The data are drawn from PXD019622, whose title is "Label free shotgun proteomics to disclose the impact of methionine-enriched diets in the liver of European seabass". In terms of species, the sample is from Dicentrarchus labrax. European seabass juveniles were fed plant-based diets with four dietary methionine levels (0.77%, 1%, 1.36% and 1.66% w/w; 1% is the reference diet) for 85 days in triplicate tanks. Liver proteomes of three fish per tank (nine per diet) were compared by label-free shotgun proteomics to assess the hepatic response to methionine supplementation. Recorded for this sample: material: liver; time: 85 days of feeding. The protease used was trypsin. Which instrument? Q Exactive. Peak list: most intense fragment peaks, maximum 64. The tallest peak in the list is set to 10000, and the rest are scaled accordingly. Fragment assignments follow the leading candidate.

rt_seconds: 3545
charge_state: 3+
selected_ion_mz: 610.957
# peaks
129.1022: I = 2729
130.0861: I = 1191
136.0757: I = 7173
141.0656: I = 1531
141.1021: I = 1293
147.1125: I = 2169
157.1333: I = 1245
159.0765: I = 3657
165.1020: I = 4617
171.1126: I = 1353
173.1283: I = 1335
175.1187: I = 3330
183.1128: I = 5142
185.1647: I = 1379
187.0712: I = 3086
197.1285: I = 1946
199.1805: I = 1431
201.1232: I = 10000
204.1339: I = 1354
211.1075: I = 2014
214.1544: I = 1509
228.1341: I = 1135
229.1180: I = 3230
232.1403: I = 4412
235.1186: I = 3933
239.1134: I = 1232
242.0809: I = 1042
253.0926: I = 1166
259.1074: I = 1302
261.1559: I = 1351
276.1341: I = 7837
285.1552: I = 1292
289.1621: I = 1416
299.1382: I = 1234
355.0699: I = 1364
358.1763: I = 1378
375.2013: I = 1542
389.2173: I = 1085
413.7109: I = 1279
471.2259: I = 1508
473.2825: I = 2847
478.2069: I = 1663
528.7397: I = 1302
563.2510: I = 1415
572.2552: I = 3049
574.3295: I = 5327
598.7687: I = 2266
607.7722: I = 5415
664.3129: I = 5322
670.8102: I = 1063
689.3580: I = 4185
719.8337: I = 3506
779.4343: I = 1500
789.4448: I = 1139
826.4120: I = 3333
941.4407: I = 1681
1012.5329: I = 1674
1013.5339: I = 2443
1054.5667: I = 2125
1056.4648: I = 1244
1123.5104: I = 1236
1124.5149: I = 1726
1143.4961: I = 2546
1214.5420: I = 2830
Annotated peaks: 175.1187 y1 +R | 289.1621 y2 +N | 473.2825 y4 +AI | 574.3295 y5 +T | 689.3580 y6 +D | 826.4120 y7 +H | 413.7109 y7^2 | 941.4407 y8 +D | 471.2259 y8^2 | 1056.4648 y9 +D | 528.7397 y9^2 | 1143.4961 y10 +S | 572.2552 y10^2 | 1214.5420 y11 +A | 607.7722 y11^2 | 664.3129 y12^2 +I | 229.1180 b2 +EV | 598.7687 y11-18^2 | 719.8337 y13-17^2 | 211.1075 b2-18 | 358.1763 b3-18 | 563.2510 b10-17^2 | 201.1232 a2 | 141.0656 int. AS-18 | 159.0765 int. AS | 228.1341 int. IN | 253.0926 int. DH | 276.1341 int. FQ | 375.2013 int. VFQ | 389.2173 int. FQI
Top hit: EVFQIASDDHDTAINR, almost certain
Chemical formula: C77H119N23O29
Theoretical neutral mass: 1829.8544 Da
Bonds covered: 12 of 15
Protein match: DCC-interacting protein 13-alpha (appl1, A0A8C4DDM4)
Protein's organism: Dicentrarchus labrax
Observed mass: 1829.849 Da
Order not shown by the fragments: E1-V2, F3-Q4, A13-I14